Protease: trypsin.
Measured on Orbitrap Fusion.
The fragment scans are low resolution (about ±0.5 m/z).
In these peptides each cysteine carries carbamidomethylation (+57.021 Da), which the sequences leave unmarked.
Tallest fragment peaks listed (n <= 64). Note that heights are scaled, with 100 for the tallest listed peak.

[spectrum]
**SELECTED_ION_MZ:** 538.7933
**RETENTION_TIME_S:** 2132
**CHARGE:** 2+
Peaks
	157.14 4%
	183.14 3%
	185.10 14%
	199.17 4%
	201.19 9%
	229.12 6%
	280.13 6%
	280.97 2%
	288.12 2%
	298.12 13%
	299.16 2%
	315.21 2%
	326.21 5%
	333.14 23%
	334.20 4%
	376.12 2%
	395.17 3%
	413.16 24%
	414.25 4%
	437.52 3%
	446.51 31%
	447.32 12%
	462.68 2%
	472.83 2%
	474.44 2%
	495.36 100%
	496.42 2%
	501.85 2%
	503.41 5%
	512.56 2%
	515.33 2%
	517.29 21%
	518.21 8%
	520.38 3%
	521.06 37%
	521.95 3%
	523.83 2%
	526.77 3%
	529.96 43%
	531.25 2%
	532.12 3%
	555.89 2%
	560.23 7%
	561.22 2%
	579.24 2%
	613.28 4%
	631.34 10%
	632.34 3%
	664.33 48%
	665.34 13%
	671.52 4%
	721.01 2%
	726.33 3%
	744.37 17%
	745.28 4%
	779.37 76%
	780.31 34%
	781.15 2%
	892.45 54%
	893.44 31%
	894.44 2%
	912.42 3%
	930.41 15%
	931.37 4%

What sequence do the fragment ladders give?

The precursor sits at m/z 538.7933 with charge 2+, so the neutral mass is 1075.572 Da.

Starting from water plus a proton (19.018), the y series reads from the C-terminus:
y2 333.14: +314.12 = a gap (could be K/Q + W, in either order)
y4 517.29: +184.15 = a gap (could be A + L/I, or P + S, in either order)
y5 664.33: +147.04 = F
y6 779.37: +115.04 = D
y7 892.45: +113.08 = L/I
From the final y ion to the whole peptide (MH+): 184.13 = a gap (could be A + L/I, or P + S, in either order)

b series, N-terminal end first, starting from the mass of a proton (1.007):
b2 185.10: +184.09 = a gap (could be A + L/I, or P + S, in either order)
b3 298.12: +113.02 = L/I
b4 413.16: +115.04 = D
b5 560.23: +147.07 = F
b6 631.34: +71.11 = A
b7 744.37: +113.03 = L/I
b8 930.41: +186.04 = W
Subtract the last b ion from the whole peptide (MH+, less water): 128.16 = K/Q

Sequence with mass gaps: [184.09 Da]LDFALW(K/Q). L = Leu or Ile.

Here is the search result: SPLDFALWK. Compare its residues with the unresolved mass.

184.09 Da is SP, whose residues add up to 184.085.
The whole peptide comes to 1075.570 Da, against 1075.572 measured.

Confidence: 0.99
Peak identities: a2 at 157.14, b2 at 185.10, b3-H2O at 280.13, b3 at 298.12, y2 at 333.14, b4-H2O at 395.17, b4 at 413.16, b4 M+1 at 414.25, y8++ at 495.36, y4 at 517.29, y4 M+1 at 518.21, precursor-H2O++ at 529.96, b5 at 560.23, b5 M+1 at 561.22, b6-H2O at 613.28, b6 at 631.34, b6 M+1 at 632.34, y5 at 664.33, y5 M+1 at 665.34, b7-H2O at 726.33, b7 at 744.37, b7 M+1 at 745.28, y6 at 779.37, y6 M+1 at 780.31, y7 at 892.45, y7 M+1 at 893.44, b8-H2O at 912.42, b8 at 930.41, b8 M+1 at 931.37